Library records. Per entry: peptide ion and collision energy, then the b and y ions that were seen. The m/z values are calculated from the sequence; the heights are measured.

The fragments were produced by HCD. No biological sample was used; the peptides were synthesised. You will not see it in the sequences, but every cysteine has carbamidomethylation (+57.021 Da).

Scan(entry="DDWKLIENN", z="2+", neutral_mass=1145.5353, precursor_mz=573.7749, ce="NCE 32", Mz=np.array([133.061, 231.061, 247.104, 376.146, 417.140, 450.727, 489.230, 545.235, 602.314, 658.320, 730.409, 771.404, 900.446, 916.489, 1014.489]), intensity=np.array([100, 26, 41, 14, 25, 3, 4, 17, 3, 65, 20, 32, 17, 12, 4]), annotation=["y1", "b2", "y2", "y3", "b3", "b7²⁺", "y4", "b4", "y5", "b5", "y6", "b6", "b7", "y7", "b8"])

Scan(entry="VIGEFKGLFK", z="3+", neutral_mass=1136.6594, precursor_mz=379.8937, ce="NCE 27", Mz=np.array([147.113, 213.160, 270.181, 294.181, 296.694, 370.229, 407.265, 434.750, 463.261, 464.287, 519.803, 592.382, 739.450, 868.493, 925.514]), intensity=np.array([15, 7, 1, 10, 1, 20, 1, 4, 100, 23, 45, 13, 27, 5, 20]), annotation=["y1", "b2", "b3", "y2", "y5²⁺", "y6²⁺", "y3", "y7²⁺", "y8²⁺", "y4", "y9²⁺", "y5", "y6", "y7", "y8"])

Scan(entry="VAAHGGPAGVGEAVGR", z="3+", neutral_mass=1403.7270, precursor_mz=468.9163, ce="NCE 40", Mz=np.array([166.108, 171.113, 175.119, 201.627, 232.140, 242.150, 247.130, 295.656, 331.209, 359.685, 379.209, 402.246, 436.230, 493.252, 531.289, 582.299, 588.310, 590.305, 661.342, 687.378, 718.363, 744.400, 815.437, 817.432, 874.453, 912.490, 969.511, 1003.496, 1026.533]), intensity=np.array([1, 6, 20, 1, 22, 1, 1, 1, 24, 1, 11, 68, 9, 30, 16, 1, 100, 4, 8, 4, 40, 6, 2, 2, 2, 1, 1, 1, 1]), annotation=["y3²⁺", "b2", "y1", "y4²⁺", "y2", "b3", "b6²⁺", "b7²⁺", "y3", "b9²⁺", "b4", "y4", "b5", "b6", "y5", "y13²⁺", "y6", "b7", "b8", "y7", "b9", "y8", "y9", "b10", "b11", "y10", "y11", "b12", "y12"])

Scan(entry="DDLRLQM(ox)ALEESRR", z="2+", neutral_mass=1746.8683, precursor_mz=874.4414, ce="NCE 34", Mz=np.array([175.119, 231.061, 331.220, 344.145, 418.252, 500.246, 547.295, 741.389, 759.414, 787.386, 789.421, 816.928, 860.458, 1201.588, 1573.764]), intensity=np.array([100, 1, 3, 1, 8, 5, 6, 5, 50, 12, 2, 23, 3, 3, 3]), annotation=["y1", "b2", "y2", "b3", "y3", "b4", "y4", "b6", "y12²⁺", "b13²⁺", "y6", "y13²⁺", "y7", "b10", "b13"])

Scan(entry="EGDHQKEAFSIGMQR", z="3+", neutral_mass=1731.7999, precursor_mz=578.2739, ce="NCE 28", Mz=np.array([175.119, 302.665, 303.178, 412.680, 419.716, 434.218, 448.199, 491.239, 521.733, 565.249, 567.216, 604.324, 621.791, 647.832, 650.302, 691.356, 695.311, 716.362, 824.353, 838.424, 895.390, 909.461, 1038.504, 1042.459, 1129.491]), intensity=np.array([6, 4, 4, 4, 2, 10, 8, 100, 9, 8, 5, 35, 6, 3, 1, 64, 3, 2, 4, 21, 8, 10, 2, 4, 2]), annotation=["y1", "y5²⁺", "y2", "b7²⁺", "y7²⁺", "y3", "b8²⁺", "y4", "b9²⁺", "b10²⁺", "b5", "y5", "b11²⁺", "y11²⁺", "b12²⁺", "y6", "b6", "y12²⁺", "b7", "y7", "b8", "y8", "y9", "b9", "b10"])